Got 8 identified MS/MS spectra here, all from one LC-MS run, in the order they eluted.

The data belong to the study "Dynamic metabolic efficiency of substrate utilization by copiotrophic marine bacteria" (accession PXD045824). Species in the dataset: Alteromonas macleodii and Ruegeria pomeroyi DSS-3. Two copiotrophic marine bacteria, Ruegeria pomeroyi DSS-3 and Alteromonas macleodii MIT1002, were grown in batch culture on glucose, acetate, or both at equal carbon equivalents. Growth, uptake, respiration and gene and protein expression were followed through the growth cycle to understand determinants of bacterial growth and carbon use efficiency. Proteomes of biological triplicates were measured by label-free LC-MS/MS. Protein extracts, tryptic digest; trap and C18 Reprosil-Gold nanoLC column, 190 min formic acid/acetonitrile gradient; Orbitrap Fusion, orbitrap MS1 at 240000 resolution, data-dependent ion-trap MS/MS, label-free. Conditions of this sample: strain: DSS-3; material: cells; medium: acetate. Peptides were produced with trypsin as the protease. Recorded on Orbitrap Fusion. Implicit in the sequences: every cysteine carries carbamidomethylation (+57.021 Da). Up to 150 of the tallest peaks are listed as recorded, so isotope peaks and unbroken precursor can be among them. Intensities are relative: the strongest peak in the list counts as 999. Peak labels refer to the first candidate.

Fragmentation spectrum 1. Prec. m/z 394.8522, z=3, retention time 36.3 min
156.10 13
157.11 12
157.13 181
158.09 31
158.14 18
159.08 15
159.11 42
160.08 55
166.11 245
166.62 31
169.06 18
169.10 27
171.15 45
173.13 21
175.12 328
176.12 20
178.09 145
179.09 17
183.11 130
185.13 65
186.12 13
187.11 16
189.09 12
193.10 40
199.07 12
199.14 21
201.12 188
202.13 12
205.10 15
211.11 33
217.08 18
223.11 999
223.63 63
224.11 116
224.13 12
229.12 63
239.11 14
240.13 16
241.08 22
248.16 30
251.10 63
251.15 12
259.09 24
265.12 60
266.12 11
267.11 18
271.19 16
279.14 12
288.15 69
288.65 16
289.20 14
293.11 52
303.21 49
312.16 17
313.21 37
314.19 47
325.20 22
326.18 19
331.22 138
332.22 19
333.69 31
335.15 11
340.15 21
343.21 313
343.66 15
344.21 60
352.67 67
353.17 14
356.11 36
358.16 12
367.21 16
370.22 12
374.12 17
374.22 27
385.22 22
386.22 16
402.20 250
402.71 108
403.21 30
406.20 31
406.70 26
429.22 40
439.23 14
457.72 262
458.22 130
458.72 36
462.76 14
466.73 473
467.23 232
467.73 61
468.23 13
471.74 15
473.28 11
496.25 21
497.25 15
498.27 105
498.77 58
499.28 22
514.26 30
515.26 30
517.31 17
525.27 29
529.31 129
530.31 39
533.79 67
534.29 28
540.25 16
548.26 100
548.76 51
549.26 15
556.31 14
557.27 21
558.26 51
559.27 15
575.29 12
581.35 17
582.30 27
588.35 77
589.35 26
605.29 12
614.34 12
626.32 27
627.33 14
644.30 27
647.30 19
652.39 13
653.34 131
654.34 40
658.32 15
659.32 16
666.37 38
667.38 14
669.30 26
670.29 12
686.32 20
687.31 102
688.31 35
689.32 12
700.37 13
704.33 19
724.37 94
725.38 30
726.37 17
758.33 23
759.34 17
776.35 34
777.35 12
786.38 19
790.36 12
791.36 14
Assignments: 175.12 -> y1, 331.22 -> y2, 166.11 -> y2^2, 223.63 -> y3^2, 575.29 -> y4, 288.15 -> y4^2, 704.33 -> y5, 352.67 -> y5^2, 402.20 -> y6^2, 466.73 -> y7^2, 548.26 -> y8^2, 251.10 -> b2, 157.11 -> y1-H2O, 158.09 -> y1-NH3, 313.21 -> y2-H2O, 314.19 -> y2-NH3, 429.22 -> y3-NH3, 558.26 -> y4-NH3, 279.14 -> y4-H2O^2, 686.32 -> y5-H2O, 687.31 -> y5-NH3, 343.66 -> y5-H2O^2, 786.38 -> y6-NH3, 457.72 -> y7-H2O^2, 223.11 -> a2, 201.12 -> internal EV-CO, 229.12 -> internal EV, 241.08 -> internal EE-H2O, 259.09 -> internal EE, 265.12 -> internal YE-CO, 293.11 -> internal YE, 340.15 -> internal EVE-H2O, 356.11 -> internal EED-H2O, 358.16 -> internal EVE, 374.12 -> internal EED, 166.62 -> y2^2+i, 176.12 -> y1+i, 202.13 -> internal EV-CO+i, 224.11 -> a2+i, 224.13 -> y3^2+i, 266.12 -> internal YE-CO+i, 288.65 -> y4^2+i, 332.22 -> y2+i, 353.17 -> y5^2+i, 402.71 -> y6^2+i, 403.21 -> y6^2+2i, 458.22 -> y7-H2O^2+i, 458.72 -> y7-H2O^2+2i, 467.23 -> y7^2+i, 467.73 -> y7^2+2i, 468.23 -> y7^2+3i, 548.76 -> y8^2+i, 549.26 -> y8^2+2i, 559.27 -> y4-NH3+i, 688.31 -> y5-NH3+i
Best hit: SYEVEEDRR
Conf.: 99%
Not ruled out: -
Monoisotopic mass: 1181.5313 Da; Bond coverage: 8 of 8; Source protein: Oligopeptide ABC transporter, periplasmic oligopeptide-binding protein (SPO0560, Q5LVY4); Taxon: Ruegeria pomeroyi

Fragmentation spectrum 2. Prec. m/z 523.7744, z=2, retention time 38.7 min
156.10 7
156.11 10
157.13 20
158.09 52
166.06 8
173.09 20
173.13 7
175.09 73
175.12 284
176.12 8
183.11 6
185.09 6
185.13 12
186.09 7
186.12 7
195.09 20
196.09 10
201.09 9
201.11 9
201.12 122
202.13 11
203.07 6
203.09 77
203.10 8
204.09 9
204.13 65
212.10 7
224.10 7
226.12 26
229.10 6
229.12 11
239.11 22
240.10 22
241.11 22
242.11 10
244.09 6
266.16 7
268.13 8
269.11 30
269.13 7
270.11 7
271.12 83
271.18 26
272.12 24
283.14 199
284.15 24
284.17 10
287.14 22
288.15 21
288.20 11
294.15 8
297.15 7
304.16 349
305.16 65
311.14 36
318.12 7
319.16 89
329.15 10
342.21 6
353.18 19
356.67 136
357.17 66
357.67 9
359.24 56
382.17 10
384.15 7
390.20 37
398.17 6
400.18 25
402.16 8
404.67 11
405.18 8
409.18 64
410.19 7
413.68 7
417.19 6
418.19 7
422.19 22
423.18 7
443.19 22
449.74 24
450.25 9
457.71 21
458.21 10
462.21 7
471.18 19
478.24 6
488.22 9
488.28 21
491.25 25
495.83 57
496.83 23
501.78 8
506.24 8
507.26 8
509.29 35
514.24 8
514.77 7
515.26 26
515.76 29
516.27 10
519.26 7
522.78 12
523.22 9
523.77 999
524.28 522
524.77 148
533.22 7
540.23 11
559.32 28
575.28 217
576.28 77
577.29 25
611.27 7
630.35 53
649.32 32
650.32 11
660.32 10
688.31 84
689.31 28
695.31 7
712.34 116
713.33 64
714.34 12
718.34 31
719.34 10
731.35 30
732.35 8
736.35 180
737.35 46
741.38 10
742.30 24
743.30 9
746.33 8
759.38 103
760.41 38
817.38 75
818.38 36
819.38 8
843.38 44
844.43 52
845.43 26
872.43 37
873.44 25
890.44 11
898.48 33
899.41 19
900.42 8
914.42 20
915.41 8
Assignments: 175.12 -> y1, 288.20 -> y2, 359.24 -> y3, 488.28 -> y4, 559.32 -> y5, 630.35 -> y6, 288.15 -> b2, 417.19 -> b3, 688.31 -> b6, 872.43 -> b8, 158.09 -> y1-NH3, 271.18 -> y2-NH3, 342.21 -> y3-NH3, 741.38 -> y7-H2O, 898.48 -> y8-NH3, 449.74 -> y8-NH3^2, 271.12 -> b2-NH3, 844.43 -> a8, 514.77 -> prec-H2O^2, 515.26 -> prec-NH3^2, 523.77 -> prec^2, 272.12 -> internal EAA, 176.12 -> y1+i, 450.25 -> y8-NH3^2+i, 515.76 -> prec-NH3^2+i, 516.27 -> prec-NH3^2+2i, 524.28 -> prec^2+i, 524.77 -> prec^2+2i, 689.31 -> b6+i, 845.43 -> a8+i, 873.44 -> b8+i
Best hit: MREAAEALR
Conf.: 99%
Not ruled out: -
Monoisotopic mass: 1045.5339 Da; Bond coverage: 7 of 8; Source protein: Acetyl-coenzyme A carboxylase carboxyl transferase subunit alpha (accA, Q5LME7); Taxon: Ruegeria pomeroyi
Probable co-eluting peptide: MAMHGVDER (2+, m/z 523.23): 203.09 -> b2, 304.16 -> y2, 471.18 -> b4, 575.28 -> y5, 712.34 -> y6, 742.30 -> b7, 914.42 -> y8

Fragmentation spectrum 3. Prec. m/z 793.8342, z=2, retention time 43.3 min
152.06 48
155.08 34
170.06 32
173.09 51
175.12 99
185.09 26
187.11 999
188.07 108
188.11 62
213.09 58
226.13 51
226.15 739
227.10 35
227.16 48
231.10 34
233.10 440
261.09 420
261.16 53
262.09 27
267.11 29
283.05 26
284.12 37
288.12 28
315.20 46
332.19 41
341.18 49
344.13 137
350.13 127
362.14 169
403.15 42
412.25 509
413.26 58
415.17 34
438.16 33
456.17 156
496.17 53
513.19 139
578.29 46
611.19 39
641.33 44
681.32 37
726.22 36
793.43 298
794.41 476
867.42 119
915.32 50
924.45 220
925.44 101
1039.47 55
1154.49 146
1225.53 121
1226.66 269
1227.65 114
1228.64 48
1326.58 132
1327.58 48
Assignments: 187.11 -> y2, 315.20 -> y3, 412.25 -> y4, 641.33 -> y6, 867.42 -> y8, 924.45 -> y9, 1039.47 -> y10, 1154.49 -> y11, 1225.53 -> y12, 1326.58 -> y13, 261.09 -> b2, 362.14 -> b3, 344.13 -> b3-H2O, 415.17 -> b4-H2O, 233.10 -> a2, 155.08 -> internal GP, 173.09 -> internal TA, 185.09 -> internal DP-CO, 213.09 -> internal DP, 226.15 -> internal PK, 227.10 -> internal PE, 231.10 -> internal ET, 284.12 -> internal GPE, 288.12 -> internal TAD, 341.18 -> internal DPK, 403.15 -> internal TADD, 456.17 -> internal PEND, 681.32 -> internal PENDPK, 188.11 -> y2+i, 227.16 -> internal PK+i, 262.09 -> b2+i, 413.26 -> y4+i, 1327.58 -> y13+i
Best hit: METADDGPENDPKPA
Conf.: 99%
Not ruled out: -
Monoisotopic mass: 1585.6566 Da; Bond coverage: 10 of 14; Source protein: Glycosyl transferase, group 2 family protein (SPO2651, Q5LQ45); Taxon: Ruegeria pomeroyi

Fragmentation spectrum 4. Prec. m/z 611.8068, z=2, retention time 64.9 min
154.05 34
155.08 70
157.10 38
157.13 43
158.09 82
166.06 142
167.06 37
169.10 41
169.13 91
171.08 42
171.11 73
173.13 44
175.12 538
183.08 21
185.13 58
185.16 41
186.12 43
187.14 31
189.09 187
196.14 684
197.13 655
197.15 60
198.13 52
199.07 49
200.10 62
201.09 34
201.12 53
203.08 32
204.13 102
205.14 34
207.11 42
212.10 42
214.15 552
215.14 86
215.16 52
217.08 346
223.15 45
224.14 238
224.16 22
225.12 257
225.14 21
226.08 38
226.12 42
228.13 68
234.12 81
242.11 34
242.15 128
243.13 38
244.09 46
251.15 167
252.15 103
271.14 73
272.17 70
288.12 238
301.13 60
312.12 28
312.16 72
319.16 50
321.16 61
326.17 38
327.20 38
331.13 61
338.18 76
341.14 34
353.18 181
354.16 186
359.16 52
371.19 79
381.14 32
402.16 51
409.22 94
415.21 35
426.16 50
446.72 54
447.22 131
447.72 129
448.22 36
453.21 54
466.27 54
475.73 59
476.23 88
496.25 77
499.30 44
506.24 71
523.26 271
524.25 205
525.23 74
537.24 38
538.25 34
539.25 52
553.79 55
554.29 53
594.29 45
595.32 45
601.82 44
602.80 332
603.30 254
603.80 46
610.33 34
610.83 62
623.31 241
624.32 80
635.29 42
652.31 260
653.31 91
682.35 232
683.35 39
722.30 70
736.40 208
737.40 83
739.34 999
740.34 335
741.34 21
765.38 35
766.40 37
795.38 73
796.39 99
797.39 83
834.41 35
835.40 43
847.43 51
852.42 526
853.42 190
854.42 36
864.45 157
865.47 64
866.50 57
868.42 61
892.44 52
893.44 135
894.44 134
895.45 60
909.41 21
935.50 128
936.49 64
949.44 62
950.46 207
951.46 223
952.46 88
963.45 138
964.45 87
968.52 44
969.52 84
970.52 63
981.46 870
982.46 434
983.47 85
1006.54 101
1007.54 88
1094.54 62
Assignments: 175.12 -> y1, 338.18 -> y2, 409.22 -> y3, 523.26 -> y4, 652.31 -> y5, 739.34 -> y6, 852.42 -> y7, 981.46 -> y8, 1094.54 -> y9, 242.15 -> b2, 371.19 -> b3, 158.09 -> y1-NH3, 321.16 -> y2-NH3, 506.24 -> y4-NH3, 722.30 -> y6-NH3, 834.41 -> y7-H2O, 835.40 -> y7-NH3, 963.45 -> y8-H2O, 224.14 -> b2-H2O, 225.12 -> b2-NH3, 353.18 -> b3-H2O, 354.16 -> b3-NH3, 466.27 -> b4-H2O, 796.39 -> b7-H2O, 214.15 -> a2, 602.80 -> prec-H2O^2, 173.13 -> internal LS-CO, 189.09 -> internal SE-CO, 199.07 -> internal SE-H2O, 201.12 -> internal LS, 215.14 -> internal IE-CO, 217.08 -> internal SE, 226.08 -> internal EN-H2O, 243.13 -> internal IE, 244.09 -> internal EN, 331.13 -> internal SEN, 402.16 -> internal SENA, 215.16 -> a2+i, 225.14 -> b2-H2O+i, 603.30 -> prec-H2O^2+i, 603.80 -> prec-H2O^2+2i, 653.31 -> y5+i, 740.34 -> y6+i, 741.34 -> y6+2i, 797.39 -> b7-H2O+i, 853.42 -> y7+i, 854.42 -> y7+2i, 964.45 -> y8-H2O+i, 982.46 -> y8+i, 983.47 -> y8+2i
Best hit: QIELSENAYR
Conf.: 99%
Not ruled out: -
Monoisotopic mass: 1221.5990 Da; Bond coverage: 9 of 9; Source protein: Poly(3-hydroxyalkanoate) polymerase family protein (SPO0112, Q5LWS0); Taxon: Ruegeria pomeroyi

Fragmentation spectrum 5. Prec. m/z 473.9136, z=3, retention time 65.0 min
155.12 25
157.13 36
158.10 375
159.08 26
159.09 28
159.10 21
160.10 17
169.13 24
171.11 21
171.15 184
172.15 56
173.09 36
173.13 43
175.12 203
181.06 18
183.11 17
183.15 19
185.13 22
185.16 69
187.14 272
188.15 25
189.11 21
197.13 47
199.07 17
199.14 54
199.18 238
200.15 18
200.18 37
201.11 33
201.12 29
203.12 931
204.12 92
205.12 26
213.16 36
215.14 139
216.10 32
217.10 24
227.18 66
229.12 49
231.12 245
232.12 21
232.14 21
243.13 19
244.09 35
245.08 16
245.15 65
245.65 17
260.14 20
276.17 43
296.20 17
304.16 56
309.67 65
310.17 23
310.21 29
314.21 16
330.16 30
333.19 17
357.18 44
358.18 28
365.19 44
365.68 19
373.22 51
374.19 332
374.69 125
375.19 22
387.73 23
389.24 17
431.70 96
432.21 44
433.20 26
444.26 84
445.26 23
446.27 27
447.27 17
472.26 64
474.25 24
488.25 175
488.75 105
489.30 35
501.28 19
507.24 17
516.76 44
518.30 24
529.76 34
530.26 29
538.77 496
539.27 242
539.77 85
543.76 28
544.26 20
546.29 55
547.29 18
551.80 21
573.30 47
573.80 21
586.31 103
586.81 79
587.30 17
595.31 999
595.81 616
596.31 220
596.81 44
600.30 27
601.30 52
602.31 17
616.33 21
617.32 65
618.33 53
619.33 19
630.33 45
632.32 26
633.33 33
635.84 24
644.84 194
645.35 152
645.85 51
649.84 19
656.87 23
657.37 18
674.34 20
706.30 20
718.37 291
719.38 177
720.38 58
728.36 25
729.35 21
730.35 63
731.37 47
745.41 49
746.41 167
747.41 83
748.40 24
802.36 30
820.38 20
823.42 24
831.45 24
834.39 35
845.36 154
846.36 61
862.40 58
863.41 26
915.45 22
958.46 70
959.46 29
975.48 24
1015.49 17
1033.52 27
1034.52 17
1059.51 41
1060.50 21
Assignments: 175.12 -> y1, 276.17 -> y2, 245.15 -> y4^2, 309.67 -> y5^2, 374.19 -> y6^2, 862.40 -> y7, 431.70 -> y7^2, 975.48 -> y8, 488.25 -> y8^2, 538.77 -> y9^2, 595.31 -> y10^2, 644.84 -> y11^2, 231.12 -> b2, 472.26 -> y4-NH3, 601.30 -> y5-NH3, 730.35 -> y6-NH3, 365.19 -> y6-H2O^2, 958.46 -> y8-NH3, 1059.51 -> y9-NH3, 529.76 -> y9-H2O^2, 586.31 -> y10-H2O^2, 635.84 -> y11-H2O^2, 203.12 -> a2, 185.16 -> internal VL-CO, 187.14 -> internal LT-CO, 197.13 -> internal LT-H2O, 201.12 -> internal ID-CO, 213.16 -> internal VL, 215.14 -> internal LT, 229.12 -> internal ID, 245.08 -> internal DE, 296.20 -> internal VLT-H2O, 314.21 -> internal VLT, 330.16 -> internal TID, 188.15 -> internal LT-CO+i, 204.12 -> a2+i, 232.12 -> b2+i, 245.65 -> y4^2+i, 310.17 -> y5^2+i, 374.69 -> y6^2+i, 375.19 -> y6^2+2i, 432.21 -> y7^2+i, 488.75 -> y8^2+i, 530.26 -> y9-H2O^2+i, 539.27 -> y9^2+i, 539.77 -> y9^2+2i, 586.81 -> y10-H2O^2+i, 587.30 -> y10-H2O^2+2i, 595.81 -> y10^2+i, 596.31 -> y10^2+2i, 596.81 -> y10^2+3i, 602.31 -> y5-NH3+i, 645.35 -> y11^2+i, 645.85 -> y11^2+2i, 863.41 -> y7+i, 959.46 -> y8-NH3+i, 1060.50 -> y9-NH3+i
Best hit: MVLTIDEEGRTR
Conf.: 99%
Not ruled out: -
Monoisotopic mass: 1418.7188 Da; Bond coverage: 10 of 11; Source protein: Efflux transporter, RND family, MFP subunit (SPO1497, Q5LTB7); Taxon: Ruegeria pomeroyi
Probable co-eluting peptide: LITALEER (2+, m/z 472.77): 227.18 -> b2, 304.16 -> y2, 433.20 -> y3, 546.29 -> y4, 617.32 -> y5, 718.37 -> y6, 831.45 -> y7

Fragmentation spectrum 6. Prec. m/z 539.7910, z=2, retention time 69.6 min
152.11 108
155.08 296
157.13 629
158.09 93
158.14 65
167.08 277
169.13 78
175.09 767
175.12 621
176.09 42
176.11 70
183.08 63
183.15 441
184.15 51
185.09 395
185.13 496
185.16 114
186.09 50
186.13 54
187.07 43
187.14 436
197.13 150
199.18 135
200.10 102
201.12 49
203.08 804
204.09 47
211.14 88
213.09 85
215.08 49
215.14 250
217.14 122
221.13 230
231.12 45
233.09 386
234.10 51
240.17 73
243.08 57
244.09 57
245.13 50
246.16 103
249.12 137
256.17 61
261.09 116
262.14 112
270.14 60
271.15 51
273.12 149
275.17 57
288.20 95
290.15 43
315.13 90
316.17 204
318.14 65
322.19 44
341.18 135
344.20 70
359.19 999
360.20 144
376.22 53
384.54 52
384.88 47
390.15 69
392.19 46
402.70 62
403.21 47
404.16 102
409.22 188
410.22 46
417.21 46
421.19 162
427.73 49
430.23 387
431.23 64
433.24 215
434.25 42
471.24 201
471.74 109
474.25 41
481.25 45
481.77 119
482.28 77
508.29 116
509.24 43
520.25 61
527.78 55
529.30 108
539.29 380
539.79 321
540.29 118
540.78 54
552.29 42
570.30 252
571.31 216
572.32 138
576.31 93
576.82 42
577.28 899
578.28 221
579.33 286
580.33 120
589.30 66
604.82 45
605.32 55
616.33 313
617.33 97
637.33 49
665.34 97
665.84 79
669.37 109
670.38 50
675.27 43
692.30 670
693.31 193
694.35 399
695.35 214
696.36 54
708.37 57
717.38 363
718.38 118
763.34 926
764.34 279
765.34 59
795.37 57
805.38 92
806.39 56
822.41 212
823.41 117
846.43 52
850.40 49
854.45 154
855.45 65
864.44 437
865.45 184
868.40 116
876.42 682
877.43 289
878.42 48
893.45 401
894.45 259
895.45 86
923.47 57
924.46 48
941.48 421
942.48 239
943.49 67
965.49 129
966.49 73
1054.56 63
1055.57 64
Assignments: 262.14 -> y2, 359.19 -> y3, 430.23 -> y4, 529.30 -> y5, 616.33 -> y6, 717.38 -> y7, 864.44 -> y8, 965.49 -> y9, 215.14 -> b2, 341.18 -> y3-H2O, 846.43 -> y8-H2O, 474.25 -> y9-H2O^2, 197.13 -> b2-H2O, 344.20 -> b3-H2O, 187.14 -> a2, 360.20 -> y3+i, 431.23 -> y4+i, 617.33 -> y6+i, 718.38 -> y7+i, 865.45 -> y8+i, 966.49 -> y9+i
Best hit: LTFTSVAPDK
Conf.: 99%
Not ruled out: -
Monoisotopic mass: 1077.5706 Da; Bond coverage: 8 of 9; Source protein: Lipoprotein (SPO2973a, V5V0K9); Taxon: Ruegeria pomeroyi
Probable co-eluting peptide: AMLADGVMDR (2+, m/z 539.75): 175.12 -> y1, 203.08 -> b2, 290.15 -> y2, 316.17 -> b3, 421.19 -> y3, 520.25 -> y4, 577.28 -> y5, 692.30 -> y6, 763.34 -> y7, 876.42 -> y8

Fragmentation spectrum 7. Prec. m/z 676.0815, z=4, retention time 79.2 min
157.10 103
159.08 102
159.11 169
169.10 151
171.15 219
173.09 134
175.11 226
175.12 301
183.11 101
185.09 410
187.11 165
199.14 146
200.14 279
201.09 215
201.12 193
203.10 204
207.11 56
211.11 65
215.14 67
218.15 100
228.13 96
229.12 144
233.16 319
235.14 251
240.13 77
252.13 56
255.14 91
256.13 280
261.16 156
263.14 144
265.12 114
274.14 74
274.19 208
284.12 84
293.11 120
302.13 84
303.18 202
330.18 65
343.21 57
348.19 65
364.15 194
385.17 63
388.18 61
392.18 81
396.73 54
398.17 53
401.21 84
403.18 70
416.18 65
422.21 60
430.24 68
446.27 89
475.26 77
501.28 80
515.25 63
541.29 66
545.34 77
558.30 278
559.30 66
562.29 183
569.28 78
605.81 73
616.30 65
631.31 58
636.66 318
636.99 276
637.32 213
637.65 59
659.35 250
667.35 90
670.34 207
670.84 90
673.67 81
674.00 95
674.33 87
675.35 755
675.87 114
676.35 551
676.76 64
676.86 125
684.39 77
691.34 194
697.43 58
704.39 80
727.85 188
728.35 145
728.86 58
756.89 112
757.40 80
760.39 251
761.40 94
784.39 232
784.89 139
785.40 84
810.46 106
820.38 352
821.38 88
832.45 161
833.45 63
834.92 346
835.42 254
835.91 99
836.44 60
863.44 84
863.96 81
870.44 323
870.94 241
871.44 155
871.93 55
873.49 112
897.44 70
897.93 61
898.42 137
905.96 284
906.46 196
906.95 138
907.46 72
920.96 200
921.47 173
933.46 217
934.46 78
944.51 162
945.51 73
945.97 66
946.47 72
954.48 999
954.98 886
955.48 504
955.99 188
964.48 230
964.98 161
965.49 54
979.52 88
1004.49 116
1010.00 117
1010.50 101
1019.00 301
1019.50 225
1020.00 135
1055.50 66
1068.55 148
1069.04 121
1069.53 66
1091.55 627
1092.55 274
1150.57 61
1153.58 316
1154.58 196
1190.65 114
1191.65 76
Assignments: 175.12 -> y1, 446.27 -> y4, 545.34 -> y5, 228.13 -> y6^3, 810.46 -> y7, 541.29 -> y9^2, 605.81 -> y10^2, 670.34 -> y11^2, 727.85 -> y12^2, 784.39 -> y13^2, 834.92 -> y14^2, 870.44 -> y15^2, 905.96 -> y16^2, 954.48 -> y17^2, 636.66 -> y17^3, 1019.00 -> y18^2, 1068.55 -> y19^2, 203.10 -> b2, 274.14 -> b3, 403.18 -> b4, 396.73 -> y7-H2O^2, 897.44 -> y16-NH3^2, 945.97 -> y17-NH3^2, 1010.00 -> y18-H2O^2, 185.09 -> b2-H2O, 256.13 -> b3-H2O, 385.17 -> b4-H2O, 175.11 -> a2, 240.13 -> internal PAA, 364.15 -> internal AEY, 392.18 -> internal EYV, 636.99 -> y17^3+i, 637.32 -> y17^3+2i, 637.65 -> y17^3+3i, 670.84 -> y11^2+i, 728.35 -> y12^2+i, 728.86 -> y12^2+2i, 784.89 -> y13^2+i, 785.40 -> y13^2+2i, 835.42 -> y14^2+i, 870.94 -> y15^2+i, 871.44 -> y15^2+2i, 906.46 -> y16^2+i, 906.95 -> y16^2+2i, 907.46 -> y16^2+3i, 946.47 -> y17-NH3^2+i, 954.98 -> y17^2+i, 955.48 -> y17^2+2i, 955.99 -> y17^2+3i, 1010.50 -> y18-H2O^2+i, 1019.50 -> y18^2+i, 1020.00 -> y18^2+2i, 1069.04 -> y19^2+i, 1069.53 -> y19^2+2i
Best hit: TTAEYVEPAATLDEERDQHVASLR
Conf.: 99%
Not ruled out: -
Monoisotopic mass: 2700.2991 Da; Bond coverage: 19 of 23; Source protein: Transcriptional regulator, GntR family (SPO2550, Q5LQE0); Taxon: Ruegeria pomeroyi
Probable co-eluting peptide: VSDGGVAGGHVFALTTGASAPR (3+, m/z 676.35): 187.11 -> b2, 302.13 -> b3, 343.21 -> y3, 416.18 -> b5, 430.24 -> y4, 501.28 -> y5, 558.30 -> y6, 659.35 -> y7, 760.39 -> y8, 944.51 -> y10, 1190.65 -> y12

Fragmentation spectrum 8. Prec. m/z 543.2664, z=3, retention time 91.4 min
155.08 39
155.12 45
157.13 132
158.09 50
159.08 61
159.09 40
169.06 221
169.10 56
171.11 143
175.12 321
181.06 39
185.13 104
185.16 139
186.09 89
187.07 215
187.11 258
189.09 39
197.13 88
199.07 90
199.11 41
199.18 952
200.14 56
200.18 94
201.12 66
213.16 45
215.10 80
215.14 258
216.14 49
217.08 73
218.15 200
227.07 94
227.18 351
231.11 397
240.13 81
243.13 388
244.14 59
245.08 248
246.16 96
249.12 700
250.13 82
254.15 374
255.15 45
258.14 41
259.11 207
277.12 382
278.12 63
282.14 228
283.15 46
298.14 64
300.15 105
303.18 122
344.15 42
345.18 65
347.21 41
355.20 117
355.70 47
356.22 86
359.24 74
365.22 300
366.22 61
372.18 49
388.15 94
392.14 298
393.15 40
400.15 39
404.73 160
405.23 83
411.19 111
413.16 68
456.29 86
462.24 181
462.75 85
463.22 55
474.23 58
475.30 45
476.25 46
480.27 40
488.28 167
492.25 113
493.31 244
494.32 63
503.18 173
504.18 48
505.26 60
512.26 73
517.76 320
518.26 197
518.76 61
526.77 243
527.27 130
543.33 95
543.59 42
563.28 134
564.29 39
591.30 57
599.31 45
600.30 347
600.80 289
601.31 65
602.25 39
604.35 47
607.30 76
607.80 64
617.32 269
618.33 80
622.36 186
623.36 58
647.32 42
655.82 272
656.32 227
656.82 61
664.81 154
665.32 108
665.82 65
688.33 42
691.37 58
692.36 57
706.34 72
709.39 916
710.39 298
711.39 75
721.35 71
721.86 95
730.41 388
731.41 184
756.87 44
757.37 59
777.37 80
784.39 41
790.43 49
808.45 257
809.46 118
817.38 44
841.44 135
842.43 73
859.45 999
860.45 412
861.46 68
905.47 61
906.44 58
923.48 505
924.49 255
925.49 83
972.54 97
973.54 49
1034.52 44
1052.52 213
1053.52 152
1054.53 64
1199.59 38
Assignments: 218.15 -> y2, 365.22 -> y3, 493.31 -> y4, 622.36 -> y5, 709.39 -> y6, 355.20 -> y6^2, 808.45 -> y7, 404.73 -> y7^2, 923.48 -> y8, 462.24 -> y8^2, 1052.52 -> y9, 526.77 -> y9^2, 1199.59 -> y10, 600.30 -> y10^2, 664.81 -> y11^2, 187.07 -> b2, 300.15 -> b3, 200.14 -> y2-H2O, 201.12 -> y2-NH3, 347.21 -> y3-H2O, 475.30 -> y4-H2O, 604.35 -> y5-H2O, 691.37 -> y6-H2O, 692.36 -> y6-NH3, 905.47 -> y8-H2O, 1034.52 -> y9-H2O, 517.76 -> y9-H2O^2, 655.82 -> y11-H2O^2, 169.06 -> b2-H2O, 282.14 -> b3-H2O, 411.19 -> b4-H2O, 159.08 -> a2, 344.15 -> internal EDV, 345.18 -> internal SEK, 392.14 -> internal FED, 476.25 -> internal EKFA, 492.25 -> internal SEKF, 283.15 -> b3-H2O+i, 355.70 -> y6^2+i, 366.22 -> y3+i, 393.15 -> internal FED+i, 405.23 -> y7^2+i, 494.32 -> y4+i, 518.26 -> y9-H2O^2+i, 518.76 -> y9-H2O^2+2i, 527.27 -> y9^2+i, 600.80 -> y10^2+i, 601.31 -> y10^2+2i, 623.36 -> y5+i, 656.32 -> y11-H2O^2+i, 656.82 -> y11-H2O^2+2i, 665.32 -> y11^2+i, 665.82 -> y11^2+2i, 710.39 -> y6+i, 711.39 -> y6+2i, 809.46 -> y7+i, 924.49 -> y8+i, 925.49 -> y8+2i, 1053.52 -> y9+i, 1054.53 -> y9+2i
Best hit: EGLEFEDVSEKFAK
Conf.: 99%
Not ruled out: -
Monoisotopic mass: 1626.7777 Da; Bond coverage: 11 of 13; Source protein: Uncharacterized protein (SPO1185, Q5LU73); Taxon: Ruegeria pomeroyi